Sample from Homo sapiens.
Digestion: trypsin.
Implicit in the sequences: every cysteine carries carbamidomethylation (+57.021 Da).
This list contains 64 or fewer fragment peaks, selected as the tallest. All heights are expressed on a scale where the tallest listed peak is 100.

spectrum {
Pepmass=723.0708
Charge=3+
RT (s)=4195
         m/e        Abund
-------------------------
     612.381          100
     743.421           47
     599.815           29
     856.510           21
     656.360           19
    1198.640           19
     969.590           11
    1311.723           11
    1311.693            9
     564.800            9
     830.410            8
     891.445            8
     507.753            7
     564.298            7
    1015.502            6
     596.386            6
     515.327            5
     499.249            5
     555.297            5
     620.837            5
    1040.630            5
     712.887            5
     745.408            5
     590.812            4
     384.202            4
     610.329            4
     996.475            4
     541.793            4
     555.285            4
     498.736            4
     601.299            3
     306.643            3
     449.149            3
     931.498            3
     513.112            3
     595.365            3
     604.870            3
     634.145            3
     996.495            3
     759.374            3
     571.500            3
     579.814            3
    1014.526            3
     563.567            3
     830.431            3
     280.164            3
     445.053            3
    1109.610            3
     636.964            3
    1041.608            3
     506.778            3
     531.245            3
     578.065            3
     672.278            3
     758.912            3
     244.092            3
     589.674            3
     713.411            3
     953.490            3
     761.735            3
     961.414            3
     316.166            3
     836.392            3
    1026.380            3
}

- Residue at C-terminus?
  R, arginine.

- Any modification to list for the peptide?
  No reportable modification.

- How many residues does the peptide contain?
  Number of residues: 19.

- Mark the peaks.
  384.20 b3+; 507.75 b9++; 515.33 y4+; 555.30 b10-H2O++; 564.30 b10++; 564.80 b10++ isotope; 590.81 b11-H2O++; 595.37 y5-NH3+; 599.82 b11++; 612.38 y5+; 656.36 b12++; 712.89 b13++; 743.42 y6+; 759.37 b6+; 830.41 b7+; 856.51 y7+; 969.59 y8+; 996.50 b9-H2O+; 1040.63 y9+; 1198.64 b11+; 1311.72 b12+

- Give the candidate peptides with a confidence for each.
  FVHFIDAPSLALIMPIVQR (firm)

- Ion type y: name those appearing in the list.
  y4, y5, y6, y7, y8 and y9.

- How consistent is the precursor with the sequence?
  A theoretical m/z of 723.0747 puts the error at -5.4 ppm.

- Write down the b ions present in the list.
  b3, b6, b7, b9, b10, b11, b12 and b13.